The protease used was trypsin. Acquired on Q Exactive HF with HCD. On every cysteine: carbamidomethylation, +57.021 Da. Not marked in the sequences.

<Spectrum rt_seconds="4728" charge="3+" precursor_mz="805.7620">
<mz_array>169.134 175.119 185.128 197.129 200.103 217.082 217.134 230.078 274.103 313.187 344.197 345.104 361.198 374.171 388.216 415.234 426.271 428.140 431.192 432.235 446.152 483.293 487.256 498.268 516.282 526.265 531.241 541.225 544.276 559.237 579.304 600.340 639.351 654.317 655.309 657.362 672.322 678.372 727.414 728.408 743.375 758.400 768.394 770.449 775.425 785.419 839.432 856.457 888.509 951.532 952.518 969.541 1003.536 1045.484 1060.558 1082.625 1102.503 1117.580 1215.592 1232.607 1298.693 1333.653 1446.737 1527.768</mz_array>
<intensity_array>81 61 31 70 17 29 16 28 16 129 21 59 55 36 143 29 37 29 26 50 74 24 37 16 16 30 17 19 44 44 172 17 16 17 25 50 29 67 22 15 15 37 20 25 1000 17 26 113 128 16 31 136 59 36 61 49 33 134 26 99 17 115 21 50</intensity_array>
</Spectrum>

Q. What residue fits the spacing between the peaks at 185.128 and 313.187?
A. For a gap of 128.059, the match is glutamine (Q), with residue mass 128.059.

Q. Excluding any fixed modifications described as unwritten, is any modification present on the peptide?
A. No, there is none to report.

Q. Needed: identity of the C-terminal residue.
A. R (arginine).

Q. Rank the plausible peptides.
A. IAQLGPFELLTDGGDIPVFAWR, 0.99

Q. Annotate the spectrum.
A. {"175.119": "y1", "361.198": "y2", "432.235": "y3", "579.304": "y4", "678.372": "y5", "775.425": "y6", "388.216": "y6++", "888.509": "y7", "1003.536": "y8", "1060.558": "y9", "1117.580": "y10", "1232.607": "y11", "1333.653": "y12", "1446.737": "y13", "185.128": "b2", "313.187": "b3", "426.271": "b4", "483.293": "b5", "727.414": "b7", "856.457": "b8", "969.541": "b9", "1082.625": "b10", "1298.693": "b12", "1527.768": "b15", "758.400": "y6-NH3", "839.432": "b8-NH3", "951.532": "b9-H2O", "952.518": "b9-NH3", "169.134": "internal PV-CO", "197.129": "internal PV", "200.103": "internal AQ", "217.082": "internal TD", "230.078": "internal DGG", "274.103": "internal TDG", "344.197": "internal PVF", "345.104": "internal DGGD", "374.171": "internal PFE", "415.234": "internal LGPF", "431.192": "internal GPFE", "487.256": "internal PFEL", "600.340": "internal PFELL"}

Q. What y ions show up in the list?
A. y1, y2, y3, y4, y5, y6, y7, y8, y9, y10, y11, y12 and y13.

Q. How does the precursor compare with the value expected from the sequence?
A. Referenced to the computed m/z of 805.7618, the error is +0.3 ppm.